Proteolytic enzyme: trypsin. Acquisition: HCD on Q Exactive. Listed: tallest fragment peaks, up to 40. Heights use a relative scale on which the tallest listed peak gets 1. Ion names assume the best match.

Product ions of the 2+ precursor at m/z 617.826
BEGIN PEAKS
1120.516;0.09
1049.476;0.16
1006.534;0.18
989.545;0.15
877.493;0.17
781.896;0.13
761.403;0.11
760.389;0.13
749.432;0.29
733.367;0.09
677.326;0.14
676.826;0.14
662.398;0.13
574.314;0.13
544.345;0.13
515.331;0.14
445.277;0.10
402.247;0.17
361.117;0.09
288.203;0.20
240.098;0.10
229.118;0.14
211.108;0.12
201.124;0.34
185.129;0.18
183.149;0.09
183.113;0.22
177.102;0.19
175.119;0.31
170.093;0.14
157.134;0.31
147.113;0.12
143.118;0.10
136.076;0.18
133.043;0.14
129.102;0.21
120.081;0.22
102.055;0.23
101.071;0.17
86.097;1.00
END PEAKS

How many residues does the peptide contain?
The peptide is 10 residues long.

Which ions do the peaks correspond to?
y1 at 175.119 | y2 at 288.203 | y3 at 402.247 | y4 at 515.331 | y5 at 662.398 | y6 at 749.432 | y7 at 877.493 | y8 at 1006.534 | b2 at 229.118 | b2-H2O at 211.108 | a1 at 102.055 | a2 at 201.124 | Imm-L/I at 86.097 | Imm-Q at 101.071 | Imm-F at 120.081

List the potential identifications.
EVEQSFINLR
Assignment confidence: high, 99%

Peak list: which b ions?
b2.

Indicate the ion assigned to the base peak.
m/z 86.097 corresponds to Imm-L/I, i.e. the immonium ion of leucine or isoleucine.